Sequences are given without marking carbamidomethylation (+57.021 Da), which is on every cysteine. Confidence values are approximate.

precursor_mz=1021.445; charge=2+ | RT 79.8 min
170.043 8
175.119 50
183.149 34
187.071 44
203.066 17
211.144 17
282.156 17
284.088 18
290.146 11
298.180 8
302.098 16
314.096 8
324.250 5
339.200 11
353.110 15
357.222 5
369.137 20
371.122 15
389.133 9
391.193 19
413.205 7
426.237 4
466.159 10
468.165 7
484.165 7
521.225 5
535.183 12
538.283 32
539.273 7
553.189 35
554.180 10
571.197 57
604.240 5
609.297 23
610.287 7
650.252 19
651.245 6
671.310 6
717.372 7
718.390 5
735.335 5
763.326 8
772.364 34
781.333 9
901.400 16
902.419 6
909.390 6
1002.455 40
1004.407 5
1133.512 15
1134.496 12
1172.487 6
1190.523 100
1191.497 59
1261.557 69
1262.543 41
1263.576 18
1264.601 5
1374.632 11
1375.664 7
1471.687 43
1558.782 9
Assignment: [Gln->pyro-Glu]-QAGEDSPLAGMTEYAFTDR
Probability correct: 0.99
Share of listed intensity explained: 70% | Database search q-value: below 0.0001 | Species: Streptococcus pneumoniae | Precursor neutral mass: 2040.875 Da | Residues the ladder does not order: Q1-E4, A15-F16
Fragment assignments:
y1	175.119
y2	290.146
y3	391.193
y5	609.297
y6	772.364
y7	901.400
y8	1002.455
y9	1133.512
y10	1190.523
y11	1261.557
y12	1374.632
y13	1471.687
b4	369.137
b5	484.165
b6	571.197
b8	781.333
b10	909.390
y4-17	521.225
y10-18	1172.487
b5-18	466.159
b6-18	553.189
b6-17	554.180
b7-18	650.252
b8-18	763.326
internal-PL-28	183.149
internal-GE	187.071
internal-DS	203.066
internal-PL	211.144
internal-GED-18	284.088
internal-GED	302.098
internal-PLAG	339.200
internal-GEDS	389.133
internal-DSPL	413.205

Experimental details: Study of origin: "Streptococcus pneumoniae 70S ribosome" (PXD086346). Species of origin: Streptococcus pneumoniae TIGR4. Recorded for this sample: strain: TIGR4; material: purified 70S ribosome; genotype: wild type; extract: in-gel trypsin digest, three gel slices. The digestion used trypsin. Instrument | Q Exactive HF.